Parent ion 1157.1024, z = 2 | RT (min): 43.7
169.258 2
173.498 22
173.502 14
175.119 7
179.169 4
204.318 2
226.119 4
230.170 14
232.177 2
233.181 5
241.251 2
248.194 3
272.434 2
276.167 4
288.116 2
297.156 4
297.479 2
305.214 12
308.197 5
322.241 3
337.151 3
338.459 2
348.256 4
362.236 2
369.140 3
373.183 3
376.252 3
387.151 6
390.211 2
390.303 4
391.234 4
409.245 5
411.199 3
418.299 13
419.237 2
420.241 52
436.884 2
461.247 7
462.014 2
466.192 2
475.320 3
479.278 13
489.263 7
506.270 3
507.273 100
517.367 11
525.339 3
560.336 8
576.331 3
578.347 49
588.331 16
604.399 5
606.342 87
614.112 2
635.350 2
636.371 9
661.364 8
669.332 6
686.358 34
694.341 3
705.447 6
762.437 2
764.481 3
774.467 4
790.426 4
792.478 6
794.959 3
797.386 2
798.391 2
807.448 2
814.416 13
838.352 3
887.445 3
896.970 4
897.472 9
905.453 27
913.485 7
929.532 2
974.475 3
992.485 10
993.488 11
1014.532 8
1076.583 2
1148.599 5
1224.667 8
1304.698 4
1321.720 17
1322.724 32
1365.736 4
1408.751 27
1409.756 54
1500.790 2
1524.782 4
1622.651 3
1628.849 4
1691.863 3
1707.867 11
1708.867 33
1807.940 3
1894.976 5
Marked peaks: 175.119 (y1); 226.119 (internal QP); 276.167 (y2); 297.156 (internal PQA); 305.214 (whole tag); 308.197 (internal PPI); 373.183 (y3-17); 387.151 (internal PSDS); 390.211 (y3); 409.245 (internal PPIT); 411.199 (internal PQAN); 420.241 (b1); 461.247 (y4); 479.278 (a2); 489.263 (b2-18); 507.273 (b2); 578.347 (a3); 588.331 (b3-18); 606.342 (b3); 636.371 (internal PPITVQ); 661.364 (y12^2); 669.332 (y6-17); 686.358 (y6); 790.426 (b5); 797.386 (y7-17); 798.391 (y7-17 13C); 814.416 (y7); 887.445 (b6-18); 905.453 (b6); 913.485 (y8); 974.475 (b7-18); 992.485 (b7); 993.488 (b7 13C); 1014.532 (y9); 1148.599 (precursor-17^2); 1224.667 (y11); 1304.698 (y12-17); 1321.720 (y12); 1408.751 (y13); 1707.867 (y16)
ID: [TMTpro]-DSVPSDSPPITVQPQANTR
Est. probability: 0.99
Not ruled out: none in contention
Elemental formula: C92[13C]7H162N26[15N]2O35
Monoisotopic mass: 2312.1933 Da
Precursor error: -1.3 ppm
Matched intensity: 63%
Cleavages seen: 15 of 18
From protein: AVL9 cell migration associated (Avl9, A0ABK0LC07)
Precursor neutral mass: 2312.190 Da
Order not shown by the fragments: P4-S5, P9-I10, P14-Q15

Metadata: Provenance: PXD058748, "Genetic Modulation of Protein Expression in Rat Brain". Sample organism: Rattus norvegicus. Sample conditions: material: whole brain. Enzyme: trypsin. For these measurements the instrument was Orbitrap Fusion and fragmentation was done by HCD.